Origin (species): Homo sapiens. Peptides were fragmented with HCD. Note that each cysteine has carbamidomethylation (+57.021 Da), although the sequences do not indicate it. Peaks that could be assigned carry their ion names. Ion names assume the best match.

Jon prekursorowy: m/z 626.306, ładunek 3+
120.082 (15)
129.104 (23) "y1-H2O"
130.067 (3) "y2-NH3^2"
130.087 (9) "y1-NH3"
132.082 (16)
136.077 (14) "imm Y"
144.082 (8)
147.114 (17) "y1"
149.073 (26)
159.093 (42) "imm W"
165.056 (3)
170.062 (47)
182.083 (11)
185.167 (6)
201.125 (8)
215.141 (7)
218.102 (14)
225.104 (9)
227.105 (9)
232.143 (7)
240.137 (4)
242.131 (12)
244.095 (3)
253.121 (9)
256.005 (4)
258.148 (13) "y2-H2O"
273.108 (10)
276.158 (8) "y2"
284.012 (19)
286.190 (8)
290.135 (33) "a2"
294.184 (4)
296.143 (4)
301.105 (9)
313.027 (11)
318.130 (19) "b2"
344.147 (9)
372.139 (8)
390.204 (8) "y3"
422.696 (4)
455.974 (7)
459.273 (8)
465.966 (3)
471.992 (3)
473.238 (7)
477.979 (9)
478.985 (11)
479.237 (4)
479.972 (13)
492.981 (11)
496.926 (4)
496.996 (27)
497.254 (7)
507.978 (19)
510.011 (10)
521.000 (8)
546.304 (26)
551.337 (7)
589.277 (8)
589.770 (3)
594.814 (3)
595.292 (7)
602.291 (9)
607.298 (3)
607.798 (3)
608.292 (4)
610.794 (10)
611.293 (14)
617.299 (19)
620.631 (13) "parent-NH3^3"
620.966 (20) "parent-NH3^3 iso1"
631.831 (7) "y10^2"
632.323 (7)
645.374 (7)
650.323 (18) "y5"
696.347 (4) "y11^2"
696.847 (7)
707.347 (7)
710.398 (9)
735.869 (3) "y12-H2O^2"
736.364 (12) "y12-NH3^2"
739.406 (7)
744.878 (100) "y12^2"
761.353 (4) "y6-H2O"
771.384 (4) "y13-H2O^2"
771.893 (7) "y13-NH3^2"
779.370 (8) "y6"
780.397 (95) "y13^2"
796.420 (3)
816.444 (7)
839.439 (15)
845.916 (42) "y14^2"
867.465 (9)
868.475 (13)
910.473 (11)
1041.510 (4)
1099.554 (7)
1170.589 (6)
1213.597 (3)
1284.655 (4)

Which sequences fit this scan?
#1 WMAPEVLRDEPYNEK 99%

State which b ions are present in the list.
b2.

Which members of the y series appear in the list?
y1, y2, y3, y5, y6, y10, y11, y12, y13 and y14.

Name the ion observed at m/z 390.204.
The peak at m/z 390.204 is y3: the last 3 residues (NEK), charge 1+.